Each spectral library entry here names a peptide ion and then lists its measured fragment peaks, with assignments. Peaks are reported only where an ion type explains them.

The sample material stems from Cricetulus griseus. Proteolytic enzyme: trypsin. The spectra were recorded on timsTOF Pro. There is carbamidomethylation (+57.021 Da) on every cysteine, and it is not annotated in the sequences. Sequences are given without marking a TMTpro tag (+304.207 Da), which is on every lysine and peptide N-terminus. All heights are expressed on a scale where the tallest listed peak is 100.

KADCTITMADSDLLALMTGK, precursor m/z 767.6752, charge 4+
205.101 4 TM-CO internal
233.095 3 TM internal
451.319 8 y1+
508.340 14 y2+
609.386 27 y3+
722.415 5 y4-H2O+
740.429 23 y4+
853.510 10 y5+
924.544 5 y6+
1166.652 3 b5-H2O+
1184.652 14 b5+
1297.726 37 b6+
1370.794 2 a7+
1380.776 26 b7-H2O+
1398.784 53 b7+
1501.842 4 a8+
1529.828 18 b8+
1600.864 20 b9+
1715.900 20 b10+
1917.951 100 b12+
2144.119 5 b14+
How sure: very high

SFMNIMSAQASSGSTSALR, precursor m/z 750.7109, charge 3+
120.081 16 Imm-F
175.118 21 y1+
539.312 26 b2+
547.320 3 y5+
634.348 4 y6+
642.356 3 a3+
670.354 35 b3+
691.374 16 y7+
760.392 4 y8-H2O+
778.408 16 y8+
784.395 100 b4+
865.434 45 y9+
869.487 4 a5+
897.480 35 b5+
918.474 3 y10-H2O+
936.475 32 y10+
1046.537 4 y11-H2O+
1047.510 7 y11-NH3+
1064.536 11 y11+
1097.542 3 b7-H2O+
1135.564 4 y12+
1222.603 5 y13+
How sure: very high